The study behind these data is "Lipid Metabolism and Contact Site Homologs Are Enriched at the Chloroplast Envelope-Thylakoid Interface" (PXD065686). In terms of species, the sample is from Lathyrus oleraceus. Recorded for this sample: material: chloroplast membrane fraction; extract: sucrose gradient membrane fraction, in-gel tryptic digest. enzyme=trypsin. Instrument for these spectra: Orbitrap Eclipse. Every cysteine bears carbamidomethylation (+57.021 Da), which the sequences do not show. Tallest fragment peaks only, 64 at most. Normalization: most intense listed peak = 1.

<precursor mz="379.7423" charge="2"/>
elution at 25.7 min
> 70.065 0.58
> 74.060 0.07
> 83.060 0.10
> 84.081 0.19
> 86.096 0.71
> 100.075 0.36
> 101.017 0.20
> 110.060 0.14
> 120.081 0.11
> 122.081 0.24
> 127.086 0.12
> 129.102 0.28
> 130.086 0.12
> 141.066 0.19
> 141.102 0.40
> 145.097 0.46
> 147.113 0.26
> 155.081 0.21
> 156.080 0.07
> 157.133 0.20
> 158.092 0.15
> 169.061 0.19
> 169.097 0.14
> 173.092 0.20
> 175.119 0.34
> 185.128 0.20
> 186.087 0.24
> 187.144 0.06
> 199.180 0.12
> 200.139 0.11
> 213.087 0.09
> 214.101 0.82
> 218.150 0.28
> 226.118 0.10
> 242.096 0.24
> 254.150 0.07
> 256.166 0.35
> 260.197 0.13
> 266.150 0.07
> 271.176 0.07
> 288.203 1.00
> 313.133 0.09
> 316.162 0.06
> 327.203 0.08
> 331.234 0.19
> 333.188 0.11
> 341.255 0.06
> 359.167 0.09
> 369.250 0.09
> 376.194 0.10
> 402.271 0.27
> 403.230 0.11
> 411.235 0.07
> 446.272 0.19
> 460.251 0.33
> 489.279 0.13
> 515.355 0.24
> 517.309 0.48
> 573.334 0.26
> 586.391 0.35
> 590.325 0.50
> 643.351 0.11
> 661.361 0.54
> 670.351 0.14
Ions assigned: 147.113 = y1 +K; 218.150 = y2 +A; 331.234 = y3 +L; 402.271 = y4 +A; 515.355 = y5 +L; 586.391 = y6 +A; 173.092 = b2 +AT; 129.102 = y1-H2O; 130.086 = y1-NH3; 200.139 = y2-H2O; 155.081 = b2-H2O; 226.118 = b3-H2O; 145.097 = a2; 256.166 = ALA internal; 369.250 = ALAL internal; 74.060 = imm T; 84.081 = imm K-NH3; 86.096 = imm L/I
What it could be:
1) ATALALAK (confidence 99%)
Modifications: none
Formula: C34H63N9O10
Calculated mass: 757.4698 Da
Precursor error: +0.3 ppm
Matched intensity: 31%
Cleavages seen: 6 of 7
From protein: Dihydrolipoamide acetyltransferase component of pyruvate dehydrogenase complex (KIW84_065047, A0A9D5A927)
Protein positions: 302-309
Species: Pisum sativum
Measured neutral mass: 757.470 Da